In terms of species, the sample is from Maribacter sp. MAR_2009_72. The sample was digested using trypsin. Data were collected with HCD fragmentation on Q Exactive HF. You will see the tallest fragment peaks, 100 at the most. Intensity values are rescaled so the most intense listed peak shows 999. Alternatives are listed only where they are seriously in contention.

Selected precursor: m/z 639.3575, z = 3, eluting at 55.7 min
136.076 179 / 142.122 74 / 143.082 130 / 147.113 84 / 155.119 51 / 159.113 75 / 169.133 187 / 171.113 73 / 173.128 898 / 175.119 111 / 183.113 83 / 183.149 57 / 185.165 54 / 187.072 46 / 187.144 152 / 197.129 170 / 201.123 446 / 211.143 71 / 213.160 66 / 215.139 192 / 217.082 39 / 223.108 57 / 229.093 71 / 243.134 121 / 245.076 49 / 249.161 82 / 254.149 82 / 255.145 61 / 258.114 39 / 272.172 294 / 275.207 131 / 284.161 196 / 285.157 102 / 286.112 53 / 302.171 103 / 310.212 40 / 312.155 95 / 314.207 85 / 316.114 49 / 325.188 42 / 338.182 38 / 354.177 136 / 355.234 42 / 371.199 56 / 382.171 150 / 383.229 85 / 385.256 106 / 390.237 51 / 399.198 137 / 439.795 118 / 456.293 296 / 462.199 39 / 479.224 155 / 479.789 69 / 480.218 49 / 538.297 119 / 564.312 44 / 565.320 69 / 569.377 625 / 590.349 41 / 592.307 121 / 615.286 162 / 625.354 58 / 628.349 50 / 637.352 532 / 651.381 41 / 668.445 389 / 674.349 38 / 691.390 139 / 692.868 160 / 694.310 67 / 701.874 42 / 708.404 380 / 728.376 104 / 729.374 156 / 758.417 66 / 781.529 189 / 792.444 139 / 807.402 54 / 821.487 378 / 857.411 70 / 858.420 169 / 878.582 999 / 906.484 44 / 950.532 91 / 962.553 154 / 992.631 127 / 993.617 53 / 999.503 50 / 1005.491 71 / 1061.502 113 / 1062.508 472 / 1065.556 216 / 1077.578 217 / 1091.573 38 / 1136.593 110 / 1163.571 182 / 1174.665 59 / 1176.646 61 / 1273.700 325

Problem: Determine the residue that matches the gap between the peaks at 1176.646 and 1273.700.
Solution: Taking the difference yields 97.054, in agreement with proline (P), residue mass 97.053.

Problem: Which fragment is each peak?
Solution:
| m/z | ion |
|---|---|
| 147.113 | y1 |
| 275.207 | y2 |
| 390.237 | y3 |
| 590.349 | y5 |
| 792.444 | y7 |
| 962.553 | y9 |
| 1077.578 | y10 |
| 1176.646 | y11 |
| 1273.700 | y12 |
| 637.352 | y12++ |
| 701.874 | y13++ |
| 758.417 | y14++ |
| 201.123 | b2 |
| 302.171 | b3 |
| 628.349 | y12-H2O++ |
| 692.868 | y13-H2O++ |
| 183.113 | b2-H2O |
| 284.161 | b3-H2O |
| 383.229 | b4-H2O |
| 625.354 | b6-H2O |
| 173.128 | a2 |
| 312.155 | internal PVD |
| 314.207 | internal LTV |

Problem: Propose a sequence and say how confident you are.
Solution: SLTVLEPVDGLTTTVDKK (0.99)
Apparently also in the isolation window: ITGFELGYGYR [z=2] - y1 175.119, b2 215.139, y2 338.182, y5 615.286, y6 728.376, y7 857.411, y9 1061.502